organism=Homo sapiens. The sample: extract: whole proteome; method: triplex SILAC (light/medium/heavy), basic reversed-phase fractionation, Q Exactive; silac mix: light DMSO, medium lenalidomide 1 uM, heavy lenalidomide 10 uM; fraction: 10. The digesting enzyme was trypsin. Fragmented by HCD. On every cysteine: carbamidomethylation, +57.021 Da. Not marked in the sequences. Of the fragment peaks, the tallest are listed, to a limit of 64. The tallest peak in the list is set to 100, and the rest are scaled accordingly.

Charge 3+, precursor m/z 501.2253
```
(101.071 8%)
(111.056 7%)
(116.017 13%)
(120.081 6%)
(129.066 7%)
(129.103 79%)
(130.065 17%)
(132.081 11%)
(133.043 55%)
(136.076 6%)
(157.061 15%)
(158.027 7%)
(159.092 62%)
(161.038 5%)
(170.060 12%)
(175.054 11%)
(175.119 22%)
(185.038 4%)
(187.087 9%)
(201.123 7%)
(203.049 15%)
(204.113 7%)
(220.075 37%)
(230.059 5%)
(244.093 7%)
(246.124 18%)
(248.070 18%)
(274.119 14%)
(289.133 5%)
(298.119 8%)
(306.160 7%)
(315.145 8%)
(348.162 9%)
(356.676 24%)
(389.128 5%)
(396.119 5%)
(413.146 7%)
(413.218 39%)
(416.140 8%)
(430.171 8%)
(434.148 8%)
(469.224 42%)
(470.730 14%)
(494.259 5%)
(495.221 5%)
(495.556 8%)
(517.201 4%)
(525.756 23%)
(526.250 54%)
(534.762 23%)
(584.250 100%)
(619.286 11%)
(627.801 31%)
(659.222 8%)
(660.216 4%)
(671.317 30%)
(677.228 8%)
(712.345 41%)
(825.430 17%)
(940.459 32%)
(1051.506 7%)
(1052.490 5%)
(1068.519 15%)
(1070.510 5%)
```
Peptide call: CSWQDLKDYMR, near certain
Elemental formula: C64H96N18O20S2; Monoisotopic mass: 1500.6490 Da; Intensity explained: 75%; Cleavages seen: 10 of 10; Observed mass: 1500.654 Da
Assignments: 175.12 -> y1 +R | 306.16 -> y2 +M | 469.22 -> y3 +Y | 584.25 -> y4 +D | 712.35 -> y5 +K | 356.68 -> y5++ | 825.43 -> y6 +L | 413.22 -> y6++ | 940.46 -> y7 +D | 470.73 -> y7++ | 1068.52 -> y8 +Q | 534.76 -> y8++ | 627.80 -> y9++ +W | 671.32 -> y10++ +S | 248.07 -> b2 +CS | 434.15 -> b3 +W | 677.23 -> b5 +QD | 289.13 -> y2-NH3 | 348.16 -> y5-NH3++ | 525.76 -> y8-H2O++ | 526.25 -> y8-NH3++ | 619.29 -> y9-NH3++ | 230.06 -> b2-H2O | 416.14 -> b3-H2O | 659.22 -> b5-H2O | 133.04 -> a1 | 220.08 -> a2 | 495.22 -> parent-H2O+++ | 244.09 -> int. QD | 246.12 -> int. SW-CO | 274.12 -> int. SW | 315.15 -> int. WQ | 430.17 -> int. WQD | 517.20 -> int. SWQD | 101.07 -> immonium Q | 136.08 -> immonium Y | 159.09 -> immonium W | 495.56 -> parent-H2O+++ iso1